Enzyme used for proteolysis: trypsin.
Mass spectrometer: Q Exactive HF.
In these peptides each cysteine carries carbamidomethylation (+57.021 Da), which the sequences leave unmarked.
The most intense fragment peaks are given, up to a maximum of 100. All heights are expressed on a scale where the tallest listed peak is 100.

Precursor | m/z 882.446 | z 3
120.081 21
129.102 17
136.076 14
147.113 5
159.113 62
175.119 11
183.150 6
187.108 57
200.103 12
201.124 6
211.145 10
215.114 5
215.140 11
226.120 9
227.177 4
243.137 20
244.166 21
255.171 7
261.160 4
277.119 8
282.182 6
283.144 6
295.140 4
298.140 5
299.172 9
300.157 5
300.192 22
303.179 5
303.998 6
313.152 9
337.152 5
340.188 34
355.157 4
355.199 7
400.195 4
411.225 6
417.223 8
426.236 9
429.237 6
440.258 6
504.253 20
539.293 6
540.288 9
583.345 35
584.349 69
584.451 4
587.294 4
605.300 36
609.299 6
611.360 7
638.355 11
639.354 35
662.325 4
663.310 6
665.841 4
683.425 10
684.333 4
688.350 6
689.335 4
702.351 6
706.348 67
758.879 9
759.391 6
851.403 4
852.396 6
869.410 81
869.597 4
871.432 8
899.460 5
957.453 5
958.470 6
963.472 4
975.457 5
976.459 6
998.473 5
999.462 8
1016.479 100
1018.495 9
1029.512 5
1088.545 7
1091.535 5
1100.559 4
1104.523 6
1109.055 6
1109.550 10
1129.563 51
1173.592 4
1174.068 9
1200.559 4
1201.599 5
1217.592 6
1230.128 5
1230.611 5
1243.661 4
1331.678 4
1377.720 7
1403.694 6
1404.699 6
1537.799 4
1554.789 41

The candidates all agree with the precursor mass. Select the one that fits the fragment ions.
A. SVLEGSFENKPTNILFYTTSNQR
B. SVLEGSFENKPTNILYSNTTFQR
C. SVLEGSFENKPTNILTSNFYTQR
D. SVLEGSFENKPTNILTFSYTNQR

A, i.e. SVLEGSFENKPTNILFYTTSNQR. b and y ion matches: 19 for A, 16 for B, 16 for C and 17 for D.

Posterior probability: 99%
Marked peaks: 120.081: F immonium, 136.076: Y immonium, 159.113: a_2+, 175.119: y_1+, 187.108: b_2+, 227.177: IL internal, 261.160: LF internal, 277.119: FE internal, 282.182: b_3-H2O+, 295.140: PTN-H2O internal, 300.157: LEG internal, 300.192: b_3+, 303.179: y_2+, 313.152: PTN internal, 400.195: y_3-NH3+, 411.225: b_4-H2O+, 417.223: y_3+, 426.236: PTNI internal, 429.237: b_4+, 504.253: y_4+, 587.294: y_5-H2O+, 605.300: y_5+, 702.351: b_13++, 706.348: y_6+, 758.879: b_14++, 851.403: y_7-H2O+, 869.410: y_7+, 998.473: y_8-H2O+, 999.462: y_8-NH3+, 1016.479: y_8+, 1091.535: b_10+, 1109.055: y_19++, 1109.550: y_19++ isotope, 1129.563: y_9+, 1230.128: y_21++, 1403.694: b_13+, 1404.699: b_13+ isotope, 1554.789: y_13+